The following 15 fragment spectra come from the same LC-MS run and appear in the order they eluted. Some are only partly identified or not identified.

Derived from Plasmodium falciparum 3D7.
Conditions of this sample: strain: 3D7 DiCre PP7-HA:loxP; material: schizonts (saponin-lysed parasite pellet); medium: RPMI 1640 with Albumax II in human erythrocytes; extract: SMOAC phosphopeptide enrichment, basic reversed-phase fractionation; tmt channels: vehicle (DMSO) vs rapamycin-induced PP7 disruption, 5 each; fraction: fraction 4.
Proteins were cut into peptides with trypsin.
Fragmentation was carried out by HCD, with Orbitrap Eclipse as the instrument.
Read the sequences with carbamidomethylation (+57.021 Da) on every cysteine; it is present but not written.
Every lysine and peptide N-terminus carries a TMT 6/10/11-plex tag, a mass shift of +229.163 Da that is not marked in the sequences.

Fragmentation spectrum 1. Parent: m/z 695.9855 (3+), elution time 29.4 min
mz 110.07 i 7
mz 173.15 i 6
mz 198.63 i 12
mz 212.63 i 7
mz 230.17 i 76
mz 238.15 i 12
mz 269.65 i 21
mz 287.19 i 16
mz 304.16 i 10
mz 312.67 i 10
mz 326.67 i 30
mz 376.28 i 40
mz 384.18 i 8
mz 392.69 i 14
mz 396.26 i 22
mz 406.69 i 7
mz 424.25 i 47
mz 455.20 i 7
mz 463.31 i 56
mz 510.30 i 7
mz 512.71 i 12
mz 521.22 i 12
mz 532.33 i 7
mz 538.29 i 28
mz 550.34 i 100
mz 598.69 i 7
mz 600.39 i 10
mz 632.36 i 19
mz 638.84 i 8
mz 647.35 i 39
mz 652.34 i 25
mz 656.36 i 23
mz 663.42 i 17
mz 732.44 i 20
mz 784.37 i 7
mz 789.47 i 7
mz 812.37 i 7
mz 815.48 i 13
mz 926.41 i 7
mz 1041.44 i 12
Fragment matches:
* 376.28 = y1
* 463.31 = y2
* 550.34 = y3
* 663.42 = y4
* 287.19 = b1
* 424.25 = b2
* 212.63 = b2++
* 538.29 = b3
* 269.65 = b3++
* 652.34 = b4
* 326.67 = b4++
* 812.37 = b5
* 406.69 = b5++
* 926.41 = b6
* 1041.44 = b7
* 521.22 = b7++
* 532.33 = y3-H2O
* 732.44 = y5-H3PO4
* 455.20 = b6-NH3++
* 512.71 = b7-NH3++
* 396.26 = a2
* 510.30 = a3
* 784.37 = a5
* 110.07 = H immonium
* 230.17 = intact tag
Proposed peptides: {"GHNNCNDNTS[+79.9663]LSSK": "90%", "GHNNCNDNT[+79.9663]SLSSK": "10%"}
The fragments leave the site open.

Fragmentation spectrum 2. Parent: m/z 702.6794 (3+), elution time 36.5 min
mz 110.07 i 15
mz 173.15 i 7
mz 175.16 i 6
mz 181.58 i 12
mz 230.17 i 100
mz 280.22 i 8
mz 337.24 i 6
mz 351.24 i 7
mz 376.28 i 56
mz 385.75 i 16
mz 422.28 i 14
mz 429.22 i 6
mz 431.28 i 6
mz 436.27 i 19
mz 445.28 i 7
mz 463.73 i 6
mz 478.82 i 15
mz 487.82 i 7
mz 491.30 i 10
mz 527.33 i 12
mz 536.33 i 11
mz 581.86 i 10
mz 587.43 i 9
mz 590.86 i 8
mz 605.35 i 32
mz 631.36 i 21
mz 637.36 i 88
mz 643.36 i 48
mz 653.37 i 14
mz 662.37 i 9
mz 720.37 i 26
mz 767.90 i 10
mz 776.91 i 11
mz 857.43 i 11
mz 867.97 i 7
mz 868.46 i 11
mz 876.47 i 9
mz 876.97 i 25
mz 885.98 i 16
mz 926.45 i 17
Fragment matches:
* 376.28 = y1
* 491.30 = y2
* 605.35 = y3
* 720.37 = y4
* 857.43 = y5
* 429.22 = y5++
* 587.43 = b1
* 351.24 = b2++
* 868.46 = b3
* 926.45 = y6-H3PO4
* 463.73 = y6-H3PO4++
* 385.75 = b3-H3PO4++
* 436.27 = b4-H3PO4++
* 110.07 = H immonium
* 230.17 = intact tag
Proposed peptides: {"KNS[+79.9663]TIS[+79.9663]HDNDK": "98%"}

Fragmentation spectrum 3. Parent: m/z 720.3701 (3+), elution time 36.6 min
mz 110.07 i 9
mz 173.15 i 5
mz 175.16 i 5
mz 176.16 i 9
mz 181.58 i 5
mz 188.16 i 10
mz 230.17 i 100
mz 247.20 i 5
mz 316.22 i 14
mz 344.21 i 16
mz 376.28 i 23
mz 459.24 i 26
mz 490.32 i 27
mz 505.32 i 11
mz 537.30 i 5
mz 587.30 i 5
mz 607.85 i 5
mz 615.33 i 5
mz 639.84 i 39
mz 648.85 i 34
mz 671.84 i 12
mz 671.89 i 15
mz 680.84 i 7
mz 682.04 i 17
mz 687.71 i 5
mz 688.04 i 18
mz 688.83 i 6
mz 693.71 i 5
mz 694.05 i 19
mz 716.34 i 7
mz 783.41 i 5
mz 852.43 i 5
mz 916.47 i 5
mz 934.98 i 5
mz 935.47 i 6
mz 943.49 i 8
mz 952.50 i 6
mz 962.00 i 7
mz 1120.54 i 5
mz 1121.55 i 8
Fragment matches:
* 376.28 = y1
* 490.32 = y2
* 344.21 = b1
* 459.24 = b2
* 587.30 = b3
* 716.34 = b4
* 537.30 = b5++
* 615.33 = b7-H3PO4++
* 316.22 = a1
* 687.71 = precursor-H3PO4+++
* 230.17 = intact tag
Proposed peptides: {"NDQEKSS[+79.9663]LNDNK": "65%", "NDQEKS[+79.9663]SLNDNK": "35%"}
The fragments leave the site open.

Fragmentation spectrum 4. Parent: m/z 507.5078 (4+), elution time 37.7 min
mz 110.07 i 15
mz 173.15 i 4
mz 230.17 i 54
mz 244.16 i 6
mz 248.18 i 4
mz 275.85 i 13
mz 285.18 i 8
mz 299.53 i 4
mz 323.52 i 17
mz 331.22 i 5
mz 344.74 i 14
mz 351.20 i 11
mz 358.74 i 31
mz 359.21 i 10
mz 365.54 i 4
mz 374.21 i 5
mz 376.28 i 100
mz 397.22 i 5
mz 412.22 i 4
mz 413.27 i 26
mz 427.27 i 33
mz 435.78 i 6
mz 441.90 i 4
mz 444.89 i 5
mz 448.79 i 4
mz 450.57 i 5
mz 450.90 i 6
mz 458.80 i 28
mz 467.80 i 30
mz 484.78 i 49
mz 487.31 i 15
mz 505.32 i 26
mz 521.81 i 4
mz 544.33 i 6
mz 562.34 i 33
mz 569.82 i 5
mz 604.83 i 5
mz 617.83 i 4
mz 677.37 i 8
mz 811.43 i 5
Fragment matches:
* 376.28 = y1
* 505.32 = y2
* 562.34 = y3
* 677.37 = y4
* 359.21 = b1
* 358.74 = b2++
* 427.27 = b3++
* 285.18 = b3+++
* 484.78 = b4++
* 323.52 = b4+++
* 487.31 = y2-H2O
* 244.16 = y2-H2O++
* 544.33 = y3-H2O
* 569.82 = b6-H3PO4++
* 331.22 = a1
* 110.07 = H immonium
* 230.17 = intact tag
Proposed peptides: {"EKHDTS[+79.9663]NDGEK": "65%", "EKHDT[+79.9663]SNDGEK": "35%"}
The fragments leave the site open.

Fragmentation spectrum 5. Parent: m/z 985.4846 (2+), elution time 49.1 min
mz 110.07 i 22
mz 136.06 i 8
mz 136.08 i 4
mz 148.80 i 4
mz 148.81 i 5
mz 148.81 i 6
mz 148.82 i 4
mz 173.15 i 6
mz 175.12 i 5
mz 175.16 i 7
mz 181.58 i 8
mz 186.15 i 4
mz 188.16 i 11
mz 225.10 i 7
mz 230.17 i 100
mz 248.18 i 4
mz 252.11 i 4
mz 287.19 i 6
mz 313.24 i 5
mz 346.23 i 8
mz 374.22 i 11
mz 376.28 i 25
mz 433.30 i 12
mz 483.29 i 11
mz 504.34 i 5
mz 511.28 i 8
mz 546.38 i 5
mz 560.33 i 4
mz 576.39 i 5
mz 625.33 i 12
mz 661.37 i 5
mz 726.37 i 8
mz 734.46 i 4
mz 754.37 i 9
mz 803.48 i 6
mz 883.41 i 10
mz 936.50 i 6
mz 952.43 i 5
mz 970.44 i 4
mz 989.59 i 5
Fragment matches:
* 376.28 = y1
* 433.30 = y2
* 546.38 = y3
* 734.46 = y5
* 287.19 = b1
* 374.22 = b2
* 511.28 = b3
* 625.33 = b4
* 754.37 = b5
* 883.41 = b6
* 970.44 = b7
* 803.48 = y6-H3PO4
* 989.59 = y8-H3PO4
* 952.43 = b7-H2O
* 346.23 = a2
* 483.29 = a3
* 726.37 = a5
* 936.50 = precursor-H3PO4++
* 225.10 = int(SH)
* 252.11 = int(HN)
* 110.07 = H immonium
* 230.17 = intact tag
Proposed peptides: {"GSHNEESVS[+79.9663]STLGK": "75%", "GSHNEESVSS[+79.9663]TLGK": "15%", "GSHNEESVSST[+79.9663]LGK": "10%"}
The fragments leave the site open.

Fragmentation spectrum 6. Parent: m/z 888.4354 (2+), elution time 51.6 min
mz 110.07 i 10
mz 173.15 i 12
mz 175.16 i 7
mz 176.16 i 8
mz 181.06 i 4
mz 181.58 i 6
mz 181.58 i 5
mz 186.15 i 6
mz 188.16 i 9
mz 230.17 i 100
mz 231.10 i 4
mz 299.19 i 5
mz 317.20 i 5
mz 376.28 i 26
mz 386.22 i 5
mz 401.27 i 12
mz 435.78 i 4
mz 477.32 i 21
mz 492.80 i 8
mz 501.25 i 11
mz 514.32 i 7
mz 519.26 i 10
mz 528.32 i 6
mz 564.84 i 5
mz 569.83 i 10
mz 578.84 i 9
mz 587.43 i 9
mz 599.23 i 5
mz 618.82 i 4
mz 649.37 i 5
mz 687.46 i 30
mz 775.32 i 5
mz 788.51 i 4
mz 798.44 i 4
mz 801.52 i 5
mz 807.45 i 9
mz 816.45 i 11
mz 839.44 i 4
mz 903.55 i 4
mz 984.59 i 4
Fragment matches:
* 376.28 = y1
* 477.32 = y2
* 687.46 = y4
* 788.51 = y5
* 317.20 = b1
* 599.23 = b3
* 386.22 = b2-H3PO4
* 501.25 = b3-H3PO4
* 230.17 = intact tag
Proposed peptides: {"SS[+79.9663]DQM[+15.9949]NTPLTK": "70%", "S[+79.9663]SDQM[+15.9949]NTPLTK": "15%", "SSDQM[+15.9949]NT[+79.9663]PLTK": "15%"}
The fragments leave the site open.

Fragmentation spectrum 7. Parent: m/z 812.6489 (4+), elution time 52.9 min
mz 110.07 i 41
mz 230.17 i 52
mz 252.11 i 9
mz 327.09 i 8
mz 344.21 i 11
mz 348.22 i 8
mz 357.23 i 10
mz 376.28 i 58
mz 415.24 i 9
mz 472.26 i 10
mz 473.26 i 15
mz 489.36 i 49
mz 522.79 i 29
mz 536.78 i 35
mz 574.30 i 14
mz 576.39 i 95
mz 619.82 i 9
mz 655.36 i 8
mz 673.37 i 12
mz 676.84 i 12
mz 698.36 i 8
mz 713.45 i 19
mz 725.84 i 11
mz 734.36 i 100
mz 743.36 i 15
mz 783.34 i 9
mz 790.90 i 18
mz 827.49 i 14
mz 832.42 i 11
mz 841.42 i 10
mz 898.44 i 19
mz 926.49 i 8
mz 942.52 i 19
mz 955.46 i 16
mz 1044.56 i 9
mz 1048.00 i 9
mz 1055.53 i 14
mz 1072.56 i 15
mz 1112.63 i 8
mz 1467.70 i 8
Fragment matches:
* 376.28 = y1
* 489.36 = y2
* 576.39 = y3
* 713.45 = y4
* 357.23 = y4++
* 827.49 = y5
* 942.52 = y6
* 1112.63 = y8
* 344.21 = b1
* 473.26 = b2
* 574.30 = b3
* 673.37 = b4
* 415.24 = b5++
* 472.26 = b6++
* 1072.56 = b7
* 536.78 = b7++
* 783.34 = b11++
* 348.22 = y4-H2O++
* 655.36 = b4-H2O
* 926.49 = b6-NH3
* 1055.53 = b7-NH3
* 619.82 = b9-H3PO4++
* 676.84 = b10-H3PO4++
* 1467.70 = b11-H3PO4
* 734.36 = b11-H3PO4++
* 790.90 = b12-H3PO4++
* 841.42 = b13-H3PO4++
* 898.44 = b14-H3PO4++
* 955.46 = b15-H3PO4++
* 1048.00 = b17-H3PO4++
* 1044.56 = a7
* 252.11 = int(NH)
* 110.07 = H immonium
* 230.17 = intact tag
Proposed peptides: {"NETVRNEPS[+79.9663]NDITNNQGIDNHSLK": "99%"}

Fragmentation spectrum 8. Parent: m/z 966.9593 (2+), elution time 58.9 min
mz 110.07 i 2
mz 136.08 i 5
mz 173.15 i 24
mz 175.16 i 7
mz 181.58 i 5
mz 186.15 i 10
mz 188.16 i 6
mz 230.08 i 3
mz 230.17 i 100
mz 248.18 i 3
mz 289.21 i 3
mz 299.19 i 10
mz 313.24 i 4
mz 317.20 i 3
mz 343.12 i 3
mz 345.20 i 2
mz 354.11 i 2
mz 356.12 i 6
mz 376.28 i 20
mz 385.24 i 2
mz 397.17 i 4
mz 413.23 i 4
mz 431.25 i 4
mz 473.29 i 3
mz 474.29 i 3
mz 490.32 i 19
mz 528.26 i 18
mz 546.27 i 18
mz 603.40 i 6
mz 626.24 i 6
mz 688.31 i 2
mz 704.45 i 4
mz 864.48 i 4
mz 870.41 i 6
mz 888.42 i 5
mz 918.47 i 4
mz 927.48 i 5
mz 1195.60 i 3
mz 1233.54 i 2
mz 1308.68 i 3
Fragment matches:
* 376.28 = y1
* 490.32 = y2
* 603.40 = y3
* 704.45 = y4
* 864.48 = y5
* 397.17 = b1
* 626.24 = b3
* 473.29 = y2-NH3
* 413.23 = b2-H3PO4
* 528.26 = b3-H3PO4
* 870.41 = b6-H3PO4
* 230.17 = intact tag
Proposed peptides: {"S[+79.9663]NDINDTCTINK": "65%", "SNDINDT[+79.9663]CTINK": "30%"}
The fragments leave the site open.

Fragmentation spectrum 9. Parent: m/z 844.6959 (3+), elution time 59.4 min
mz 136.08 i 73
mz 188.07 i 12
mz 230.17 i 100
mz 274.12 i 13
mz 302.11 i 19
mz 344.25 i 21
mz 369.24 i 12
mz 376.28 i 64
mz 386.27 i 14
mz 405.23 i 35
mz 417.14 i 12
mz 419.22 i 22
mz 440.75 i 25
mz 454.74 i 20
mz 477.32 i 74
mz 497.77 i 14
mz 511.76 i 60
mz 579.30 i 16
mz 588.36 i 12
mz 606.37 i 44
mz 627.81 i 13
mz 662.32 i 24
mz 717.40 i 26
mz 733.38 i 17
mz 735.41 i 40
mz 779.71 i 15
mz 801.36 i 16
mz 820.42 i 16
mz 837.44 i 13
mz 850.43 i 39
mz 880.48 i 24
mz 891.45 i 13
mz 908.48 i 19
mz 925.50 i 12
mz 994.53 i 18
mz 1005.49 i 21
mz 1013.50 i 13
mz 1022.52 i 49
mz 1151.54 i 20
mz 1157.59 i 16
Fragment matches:
* 376.28 = y1
* 477.32 = y2
* 606.37 = y3
* 735.41 = y4
* 850.43 = y5
* 1013.50 = y6
* 386.27 = b1
* 837.44 = b5
* 419.22 = b5++
* 908.48 = b6
* 454.74 = b6++
* 1022.52 = b7
* 511.76 = b7++
* 588.36 = y3-H2O
* 717.40 = y4-H2O
* 733.38 = b4-NH3
* 820.42 = b5-NH3
* 891.45 = b6-NH3
* 1005.49 = b7-NH3
* 627.81 = b9-H3PO4++
* 880.48 = a6
* 994.53 = a7
* 136.08 = Y immonium
* 230.17 = intact tag
Proposed peptides: {"RYSNSANYS[+79.9663]S[+79.9663]YDEETK": "90%", "RYSNSANYS[+79.9663]SY[+79.9663]DEETK": "5%"}
The fragments leave the site open.

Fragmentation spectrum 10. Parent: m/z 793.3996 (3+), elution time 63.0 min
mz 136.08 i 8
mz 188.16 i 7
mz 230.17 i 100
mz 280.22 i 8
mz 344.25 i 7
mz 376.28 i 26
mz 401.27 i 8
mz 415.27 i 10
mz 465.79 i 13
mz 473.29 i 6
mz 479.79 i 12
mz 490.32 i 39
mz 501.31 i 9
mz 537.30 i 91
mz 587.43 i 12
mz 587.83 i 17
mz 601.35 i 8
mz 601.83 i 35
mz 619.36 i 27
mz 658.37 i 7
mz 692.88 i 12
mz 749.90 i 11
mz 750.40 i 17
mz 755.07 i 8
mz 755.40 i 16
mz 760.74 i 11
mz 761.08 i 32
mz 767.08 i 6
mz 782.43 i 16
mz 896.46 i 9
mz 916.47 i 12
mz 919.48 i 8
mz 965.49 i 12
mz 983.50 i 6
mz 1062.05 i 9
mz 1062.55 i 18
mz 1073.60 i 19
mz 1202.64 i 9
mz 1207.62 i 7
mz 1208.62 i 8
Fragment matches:
* 376.28 = y1
* 490.32 = y2
* 619.36 = y3
* 782.43 = y4
* 896.46 = y5
* 587.43 = b1
* 415.27 = b3++
* 479.79 = b4++
* 1073.60 = b5
* 537.30 = b5++
* 1202.64 = b6
* 601.83 = b6++
* 658.37 = b7++
* 473.29 = y2-NH3
* 601.35 = y3-H2O
* 965.49 = y6-H3PO4
* 1207.62 = y8-H3PO4
* 692.88 = b8-H3PO4++
* 749.90 = b9-H3PO4++
* 760.74 = precursor-H3PO4+++
* 136.08 = Y immonium
* 230.17 = intact tag
* 750.40 = b9-H3PO4++ 13C
* 1208.62 = y8-H3PO4 13C
Proposed peptides: {"KQNEDEIS[+79.9663]NYENK": "99%"}

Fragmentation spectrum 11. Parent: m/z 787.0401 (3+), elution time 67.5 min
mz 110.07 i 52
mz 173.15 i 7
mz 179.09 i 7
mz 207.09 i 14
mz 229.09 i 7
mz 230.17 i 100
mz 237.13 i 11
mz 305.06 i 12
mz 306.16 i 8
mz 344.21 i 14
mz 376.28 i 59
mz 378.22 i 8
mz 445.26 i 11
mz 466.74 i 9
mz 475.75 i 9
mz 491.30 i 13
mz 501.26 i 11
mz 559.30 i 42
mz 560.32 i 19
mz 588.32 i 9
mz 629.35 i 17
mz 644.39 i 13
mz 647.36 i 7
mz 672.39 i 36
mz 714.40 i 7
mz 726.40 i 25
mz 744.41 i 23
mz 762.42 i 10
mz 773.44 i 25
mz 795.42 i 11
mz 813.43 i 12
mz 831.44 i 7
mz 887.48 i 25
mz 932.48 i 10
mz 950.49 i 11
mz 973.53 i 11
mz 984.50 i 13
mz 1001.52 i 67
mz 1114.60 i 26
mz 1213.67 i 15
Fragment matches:
* 376.28 = y1
* 491.30 = y2
* 344.21 = b1
* 445.26 = b2
* 559.30 = b3
* 672.39 = b4
* 773.44 = b5
* 887.48 = b6
* 1001.52 = b7
* 1114.60 = b8
* 1213.67 = b9
* 560.32 = y3-H3PO4
* 647.36 = y4-H3PO4
* 744.41 = y5-H3PO4
* 984.50 = b7-NH3
* 644.39 = a4
* 973.53 = a7
* 229.09 = int(NN)
* 237.13 = int(VH)
* 305.06 = int(HS[+79.9663])
* 110.07 = H immonium
* 230.17 = intact tag
Proposed peptides: {"NTNLTNNIVHS[+79.9663]PSS[+79.9663]DK": "85%", "NTNLTNNIVHS[+79.9663]PS[+79.9663]SDK": "15%"}
The fragments leave the site open.

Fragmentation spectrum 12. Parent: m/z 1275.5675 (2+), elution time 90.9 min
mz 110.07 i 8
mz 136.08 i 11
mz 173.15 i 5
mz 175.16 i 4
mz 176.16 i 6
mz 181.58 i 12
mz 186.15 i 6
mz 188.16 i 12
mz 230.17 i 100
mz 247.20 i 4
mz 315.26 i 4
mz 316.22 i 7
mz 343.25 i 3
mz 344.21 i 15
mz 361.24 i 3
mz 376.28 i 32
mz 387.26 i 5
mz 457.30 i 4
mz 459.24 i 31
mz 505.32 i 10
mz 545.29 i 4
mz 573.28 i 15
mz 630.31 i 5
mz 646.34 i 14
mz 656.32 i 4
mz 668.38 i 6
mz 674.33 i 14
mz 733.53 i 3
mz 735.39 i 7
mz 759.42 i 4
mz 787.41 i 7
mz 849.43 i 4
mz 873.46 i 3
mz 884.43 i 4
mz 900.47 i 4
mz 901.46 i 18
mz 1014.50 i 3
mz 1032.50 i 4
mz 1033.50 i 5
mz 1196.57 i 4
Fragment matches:
* 376.28 = y1
* 505.32 = y2
* 668.38 = y3
* 344.21 = b1
* 459.24 = b2
* 573.28 = b3
* 674.33 = b4
* 787.41 = b5
* 901.46 = b6
* 1032.50 = b7
* 900.47 = y5-H3PO4
* 656.32 = b4-H2O
* 884.43 = b6-NH3
* 316.22 = a1
* 545.29 = a3
* 646.34 = a4
* 759.42 = a5
* 873.46 = a6
* 136.08 = Y immonium
* 230.17 = intact tag
Proposed peptides: {"NDNTLNMYENNS[+79.9663]YYEK": "90%", "NDNTLNMY[+79.9663]ENNSYYEK": "5%"}
The fragments leave the site open.

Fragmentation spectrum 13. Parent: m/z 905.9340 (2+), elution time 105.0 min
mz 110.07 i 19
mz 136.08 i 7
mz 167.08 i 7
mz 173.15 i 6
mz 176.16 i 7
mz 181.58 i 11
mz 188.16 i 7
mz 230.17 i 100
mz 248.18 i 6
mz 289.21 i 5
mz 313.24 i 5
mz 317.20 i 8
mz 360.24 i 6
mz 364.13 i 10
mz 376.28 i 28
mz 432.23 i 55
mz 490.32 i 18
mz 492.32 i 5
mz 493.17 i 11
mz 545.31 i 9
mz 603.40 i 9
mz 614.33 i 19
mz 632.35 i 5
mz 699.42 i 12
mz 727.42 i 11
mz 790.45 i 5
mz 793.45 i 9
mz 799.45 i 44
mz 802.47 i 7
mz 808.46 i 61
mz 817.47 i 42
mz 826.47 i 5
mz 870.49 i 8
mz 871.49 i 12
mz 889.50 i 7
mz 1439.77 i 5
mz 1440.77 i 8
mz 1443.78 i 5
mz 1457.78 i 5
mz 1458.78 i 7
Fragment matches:
* 376.28 = y1
* 490.32 = y2
* 603.40 = y3
* 317.20 = b1
* 432.23 = b2
* 545.31 = b3
* 632.35 = b4
* 614.33 = b4-H2O
* 727.42 = b5-H2O
* 289.21 = a1
* 230.17 = intact tag
Proposed peptides: {"SDISIS[+79.9663]S[+79.9663]EINK": "80%", "SDIS[+79.9663]IS[+79.9663]SEINK": "10%", "SDIS[+79.9663]ISS[+79.9663]EINK": "10%"}
The fragments leave the site open.

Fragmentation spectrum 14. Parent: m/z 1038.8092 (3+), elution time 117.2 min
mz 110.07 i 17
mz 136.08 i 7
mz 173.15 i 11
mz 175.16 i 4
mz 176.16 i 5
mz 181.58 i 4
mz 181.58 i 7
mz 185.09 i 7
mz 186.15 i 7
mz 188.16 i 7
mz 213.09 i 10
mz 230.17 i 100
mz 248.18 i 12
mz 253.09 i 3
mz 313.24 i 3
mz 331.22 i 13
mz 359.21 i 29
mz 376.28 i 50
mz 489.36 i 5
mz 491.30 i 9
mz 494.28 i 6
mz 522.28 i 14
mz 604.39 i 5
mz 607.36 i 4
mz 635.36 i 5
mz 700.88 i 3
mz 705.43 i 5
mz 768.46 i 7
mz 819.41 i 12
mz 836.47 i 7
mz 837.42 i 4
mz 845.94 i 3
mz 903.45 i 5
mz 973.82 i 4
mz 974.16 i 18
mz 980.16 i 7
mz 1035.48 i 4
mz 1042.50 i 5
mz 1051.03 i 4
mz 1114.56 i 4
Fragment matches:
* 376.28 = y1
* 491.30 = y2
* 604.39 = y3
* 705.43 = y4
* 836.47 = y5
* 1114.56 = y7
* 359.21 = b1
* 522.28 = b2
* 635.36 = b3
* 837.42 = b5
* 819.41 = b5-H2O
* 1035.48 = b7-H3PO4
* 331.22 = a1
* 494.28 = a2
* 607.36 = a3
* 136.08 = Y immonium
* 230.17 = intact tag
Proposed peptides: {"EYLSDS[+79.9663]ELS[+79.9663]KDDYDMTIDK": "80%", "EYLS[+79.9663]DSELS[+79.9663]KDDYDMTIDK": "10%", "EYLSDS[+79.9663]ELSKDDY[+79.9663]DMTIDK": "5%"}
The fragments leave the site open.

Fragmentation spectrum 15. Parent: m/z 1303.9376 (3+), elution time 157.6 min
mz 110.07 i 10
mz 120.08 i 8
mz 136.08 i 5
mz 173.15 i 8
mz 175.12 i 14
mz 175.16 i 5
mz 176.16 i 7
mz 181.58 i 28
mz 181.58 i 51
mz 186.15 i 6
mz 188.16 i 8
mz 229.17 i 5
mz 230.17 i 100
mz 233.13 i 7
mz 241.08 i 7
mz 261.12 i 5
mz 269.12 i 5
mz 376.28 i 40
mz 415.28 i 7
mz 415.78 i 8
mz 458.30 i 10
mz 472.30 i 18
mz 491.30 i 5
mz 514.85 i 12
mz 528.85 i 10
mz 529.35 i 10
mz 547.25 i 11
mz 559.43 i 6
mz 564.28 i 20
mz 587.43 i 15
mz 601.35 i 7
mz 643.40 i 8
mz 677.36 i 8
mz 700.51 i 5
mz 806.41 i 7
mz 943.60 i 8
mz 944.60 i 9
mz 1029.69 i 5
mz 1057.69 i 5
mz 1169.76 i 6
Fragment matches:
* 175.12 = y1
* 564.28 = y4
* 677.36 = y5
* 806.41 = y6
* 587.43 = b1
* 700.51 = b2
* 415.28 = b3++
* 943.60 = b4
* 472.30 = b4++
* 528.85 = b5++
* 1169.76 = b6
* 547.25 = y4-NH3
* 559.43 = a1
* 136.08 = Y immonium
* 230.17 = intact tag
* 529.35 = b5++ 13C
* 944.60 = b4 13C
Proposed peptides: {"KIENLLNNLS[+79.9663]S[+79.9663]DEEEEGEVVEDEIPYER": "90%"}